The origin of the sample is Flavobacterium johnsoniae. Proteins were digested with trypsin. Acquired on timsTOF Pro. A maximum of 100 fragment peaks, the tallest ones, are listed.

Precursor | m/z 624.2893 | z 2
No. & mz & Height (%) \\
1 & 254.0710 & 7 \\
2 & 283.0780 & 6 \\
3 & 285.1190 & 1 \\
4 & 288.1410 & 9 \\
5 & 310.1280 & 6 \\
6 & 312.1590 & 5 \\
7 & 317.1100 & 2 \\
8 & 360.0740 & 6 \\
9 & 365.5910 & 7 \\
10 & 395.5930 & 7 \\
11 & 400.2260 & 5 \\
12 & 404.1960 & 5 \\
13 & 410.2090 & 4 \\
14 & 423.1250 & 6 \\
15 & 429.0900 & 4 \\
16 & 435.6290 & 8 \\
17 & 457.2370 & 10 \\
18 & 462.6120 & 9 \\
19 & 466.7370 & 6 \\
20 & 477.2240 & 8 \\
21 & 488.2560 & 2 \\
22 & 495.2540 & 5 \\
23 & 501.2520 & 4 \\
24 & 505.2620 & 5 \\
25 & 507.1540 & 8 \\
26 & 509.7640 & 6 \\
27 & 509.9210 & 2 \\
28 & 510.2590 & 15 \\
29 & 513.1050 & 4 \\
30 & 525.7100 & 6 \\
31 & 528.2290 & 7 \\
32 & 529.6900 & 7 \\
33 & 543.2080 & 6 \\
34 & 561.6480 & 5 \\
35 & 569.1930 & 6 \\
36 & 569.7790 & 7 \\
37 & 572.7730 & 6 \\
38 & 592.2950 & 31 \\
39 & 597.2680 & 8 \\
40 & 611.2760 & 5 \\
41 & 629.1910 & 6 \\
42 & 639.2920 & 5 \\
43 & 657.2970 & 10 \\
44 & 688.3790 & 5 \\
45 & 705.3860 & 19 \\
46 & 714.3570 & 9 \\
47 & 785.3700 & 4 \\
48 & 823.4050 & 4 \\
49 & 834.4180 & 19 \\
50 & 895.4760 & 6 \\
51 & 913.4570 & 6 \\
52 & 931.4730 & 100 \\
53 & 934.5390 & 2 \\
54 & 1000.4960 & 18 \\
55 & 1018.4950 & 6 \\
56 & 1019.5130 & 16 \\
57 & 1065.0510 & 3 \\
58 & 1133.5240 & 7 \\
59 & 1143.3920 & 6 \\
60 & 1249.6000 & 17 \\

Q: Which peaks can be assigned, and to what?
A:
y4: 505.2620
y5 +S: 592.2950
y6 +I: 705.3860
y7 +E: 834.4180
y8 +P: 931.4730
y9 +S: 1018.4950
y9++: 509.7640
y10 +D: 1133.5240
b3 +NDS: 317.1100
b5 +PE: 543.2080
y5-NH3++: 288.1410
y8-H2O: 913.4570
y8-H2O++: 457.2370
y9-H2O: 1000.4960
y9-NH3++: 501.2520

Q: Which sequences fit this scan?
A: NDSPEISEQTK [99%]

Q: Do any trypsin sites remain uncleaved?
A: No site was missed.

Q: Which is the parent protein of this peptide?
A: Transcriptional regulator, LacI family (SAMN05444388_101313, A0A1M5G9C3), residues 26 to 36; number of other genes with the same peptide: 1.

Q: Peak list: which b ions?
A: b3 and b5.